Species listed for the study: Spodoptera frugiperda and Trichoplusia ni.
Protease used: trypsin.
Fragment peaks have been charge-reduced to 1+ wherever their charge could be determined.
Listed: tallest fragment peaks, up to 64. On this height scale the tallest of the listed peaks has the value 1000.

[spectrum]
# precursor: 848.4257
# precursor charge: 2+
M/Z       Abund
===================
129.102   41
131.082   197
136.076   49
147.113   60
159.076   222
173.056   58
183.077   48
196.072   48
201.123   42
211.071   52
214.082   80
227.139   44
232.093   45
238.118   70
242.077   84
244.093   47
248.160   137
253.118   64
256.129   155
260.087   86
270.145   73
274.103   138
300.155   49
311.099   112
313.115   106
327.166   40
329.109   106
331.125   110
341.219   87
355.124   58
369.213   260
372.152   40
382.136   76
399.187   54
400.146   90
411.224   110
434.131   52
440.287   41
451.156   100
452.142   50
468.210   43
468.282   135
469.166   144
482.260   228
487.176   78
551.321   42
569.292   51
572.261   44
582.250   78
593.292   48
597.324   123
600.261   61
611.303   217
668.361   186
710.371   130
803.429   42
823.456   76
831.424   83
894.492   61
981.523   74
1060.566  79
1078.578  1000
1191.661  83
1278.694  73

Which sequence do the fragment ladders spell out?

For precursor m/z 848.4257 and charge 2+: neutral mass 1694.837 Da.

y ladder, starting at 19.018 for water plus a proton, read from the C-terminus:
y1 147.113: +128.095 = K
y2 248.160: +101.047 = T
y3 411.224: +163.064 = Y
y4 482.260: +71.036 = A
y5 611.303: +129.043 = E
y6 710.371: +99.068 = V
y7 823.456: +113.085 = L/I
y8 894.492: +71.036 = A
y9 981.523: +87.031 = S
y10 1078.578: +97.055 = P
y11 1191.661: +113.083 = L/I
y12 1278.694: +87.033 = S
Interval from the last y ion to the full peptide (MH+): 417.15 = a gap of unknown composition

We read the b series from the N-terminus, starting from a proton (1.007):
b2 159.076: +158.069 = maybe A + S, or G + T; order not shown
b3 274.103: +115.027 = D
b4 331.125: +57.022 = G

b 331.125 plus y 1278.694 differs from the neutral mass plus two protons by 87.03 = S

That gives <gap 158.069>DGSSLPSALVEAYTK; these steps do not settle the rest. Mass does not tell L from I, so L stands for either.

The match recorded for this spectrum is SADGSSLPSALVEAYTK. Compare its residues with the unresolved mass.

SA accounts for the 158.069 gap (calc. 158.069).
Whole peptide: calculated 1694.836 Da, measured 1694.837.

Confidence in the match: 99%
Peaks accounted for: 129.10 = y1-H2O; 131.08 = a2; 136.08 = Y immonium; 147.11 = y1; 159.08 = b2; 173.06 = internal DG; 201.12 = internal SL; 214.08 = internal GSS-H2O; 232.09 = internal GSS; 238.12 = internal PSA-H2O; 242.08 = internal DGS-H2O; 244.09 = internal ADG; 248.16 = y2; 256.13 = internal PSA; 260.09 = internal DGS; 274.10 = b3; 300.16 = internal VEA; 313.12 = b4-H2O; 331.13 = b4; 369.21 = internal LPSA; 400.15 = b5-H2O; 411.22 = y3; 468.28 = internal PSALV; 482.26 = y4; 487.18 = b6-H2O; 593.29 = y5-H2O; 597.32 = internal PSALVE; 600.26 = b7-H2O; 611.30 = y5; 710.37 = y6; 823.46 = y7; 894.49 = y8; 981.52 = y9; 1060.57 = y10-H2O; 1078.58 = y10; 1191.66 = y11; 1278.69 = y12